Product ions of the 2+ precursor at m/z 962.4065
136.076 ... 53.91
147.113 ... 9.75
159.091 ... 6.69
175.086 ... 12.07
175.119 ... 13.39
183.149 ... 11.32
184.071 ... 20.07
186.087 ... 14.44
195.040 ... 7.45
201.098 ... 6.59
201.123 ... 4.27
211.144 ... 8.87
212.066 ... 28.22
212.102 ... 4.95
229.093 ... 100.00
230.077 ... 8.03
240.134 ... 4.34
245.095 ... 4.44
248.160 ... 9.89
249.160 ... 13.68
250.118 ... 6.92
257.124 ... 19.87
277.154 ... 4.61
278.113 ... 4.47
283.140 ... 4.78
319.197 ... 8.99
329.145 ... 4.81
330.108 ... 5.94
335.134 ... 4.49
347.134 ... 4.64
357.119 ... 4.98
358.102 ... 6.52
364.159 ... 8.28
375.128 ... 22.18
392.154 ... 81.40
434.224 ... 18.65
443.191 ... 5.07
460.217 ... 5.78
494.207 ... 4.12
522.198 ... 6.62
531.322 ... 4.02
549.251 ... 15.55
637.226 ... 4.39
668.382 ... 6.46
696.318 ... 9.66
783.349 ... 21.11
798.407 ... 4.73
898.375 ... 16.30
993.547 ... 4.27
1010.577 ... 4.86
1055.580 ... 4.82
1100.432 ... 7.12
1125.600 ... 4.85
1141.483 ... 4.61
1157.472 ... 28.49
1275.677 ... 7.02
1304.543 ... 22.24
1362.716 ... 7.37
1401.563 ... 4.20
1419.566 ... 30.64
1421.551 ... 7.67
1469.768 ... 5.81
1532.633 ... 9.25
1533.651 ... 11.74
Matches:
  NNYIDFGW[Oxidation]DSFDDATK (75%)
  other (25%)
Observed mass: 1922.798 Da
Matched peaks: {"147.113": "y1", "248.160": "y2", "319.197": "y3", "434.224": "y4", "549.251": "y5", "696.318": "y6", "783.349": "y7", "898.375": "y8", "1157.472": "y10", "1304.543": "y11", "1419.566": "y12", "229.093": "b2", "392.154": "b3", "1401.563": "y12-H2O", "212.066": "b2-NH3", "375.128": "b3-NH3", "201.098": "a2", "364.159": "a3", "249.160": "int. YI-CO", "250.118": "int. NY-CO", "277.154": "int. YI", "278.113": "int. NY", "522.198": "int. DFGW[Oxidation]", "136.076": "Imm-Y", "159.091": "Imm-W"}

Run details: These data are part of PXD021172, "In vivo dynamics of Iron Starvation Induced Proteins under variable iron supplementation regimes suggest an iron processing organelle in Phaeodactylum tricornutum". Source species: Phaeodactylum tricornutum. Sample details: material: cells. The proteins were cleaved with trypsin. MS instrument: Q Exactive Plus.